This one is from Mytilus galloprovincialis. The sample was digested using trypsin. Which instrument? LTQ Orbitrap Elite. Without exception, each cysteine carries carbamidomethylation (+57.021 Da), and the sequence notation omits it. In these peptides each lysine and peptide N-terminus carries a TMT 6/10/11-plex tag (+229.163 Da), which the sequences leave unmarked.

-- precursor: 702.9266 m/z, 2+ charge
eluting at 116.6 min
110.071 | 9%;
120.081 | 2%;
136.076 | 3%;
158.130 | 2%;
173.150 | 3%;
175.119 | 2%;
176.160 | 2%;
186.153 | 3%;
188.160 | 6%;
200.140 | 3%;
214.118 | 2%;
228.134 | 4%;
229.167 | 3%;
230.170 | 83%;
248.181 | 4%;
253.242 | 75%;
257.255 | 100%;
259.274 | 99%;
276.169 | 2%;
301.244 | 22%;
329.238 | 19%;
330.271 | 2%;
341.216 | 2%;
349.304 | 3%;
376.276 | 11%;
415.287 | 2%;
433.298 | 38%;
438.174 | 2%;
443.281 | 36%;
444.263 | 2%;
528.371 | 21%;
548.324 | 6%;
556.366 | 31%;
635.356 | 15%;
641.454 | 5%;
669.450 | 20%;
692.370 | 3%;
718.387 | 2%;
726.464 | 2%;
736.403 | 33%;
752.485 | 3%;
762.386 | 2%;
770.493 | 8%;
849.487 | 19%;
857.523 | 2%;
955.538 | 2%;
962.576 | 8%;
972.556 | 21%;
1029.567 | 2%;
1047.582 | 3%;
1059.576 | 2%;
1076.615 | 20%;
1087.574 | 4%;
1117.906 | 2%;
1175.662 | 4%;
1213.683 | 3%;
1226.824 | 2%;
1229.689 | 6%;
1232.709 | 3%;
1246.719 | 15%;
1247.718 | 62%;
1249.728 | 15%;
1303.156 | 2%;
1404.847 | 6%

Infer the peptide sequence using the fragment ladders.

Neutral mass 1403.839 Da (precursor m/z 702.9266, 2+).

y-ion ladder, read starting at the C-terminus, from H2O plus a proton (19.018):
y1 376.276: +357.258 = K(+229.16)
y2 433.298: +57.022 = G
y3 548.324: +115.026 = D
y4 635.356: +87.032 = S
y5 736.403: +101.047 = T
y6 849.487: +113.084 = L/I
y7 962.576: +113.089 = L/I
y8 1076.615: +114.039 = N
Subtract the last y ion from the whole peptide (MH+): 328.23 = V with the terminal +229.16

In the b series, reading runs from the N-terminus and begins at a proton (1.007):
b1 329.238: +328.231 = V with the terminal +229.16
b2 443.281: +114.043 = N
b3 556.366: +113.085 = L/I
b4 669.450: +113.084 = L/I
b5 770.493: +101.043 = T
b6 857.523: +87.030 = S
b7 972.556: +115.033 = D
Last b ion to MH+ minus water: 414.28 = a gap consistent with G + K(+229.16)

The peptide comes out as VNLLTSDGK, calculated mass 1403.839 Da. Note that the steps do not separate L from I.

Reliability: 0.95
Ion assignments: tag ion = 230.170, a1 = 301.244, b1 = 329.238, int NLL = 341.216, y1 = 376.276, a2 = 415.287, y2 = 433.298, b2 = 443.281, a3 = 528.371, y3 = 548.324, b3 = 556.366, y4 = 635.356, a4 = 641.454, b4 = 669.450, y5-H2O = 718.387, y5 = 736.403, b5-H2O = 752.485, b5 = 770.493, y6 = 849.487, b6 = 857.523, b7-NH3 = 955.538, y7 = 962.576, b7 = 972.556, y8 = 1076.615, precursor = 1404.847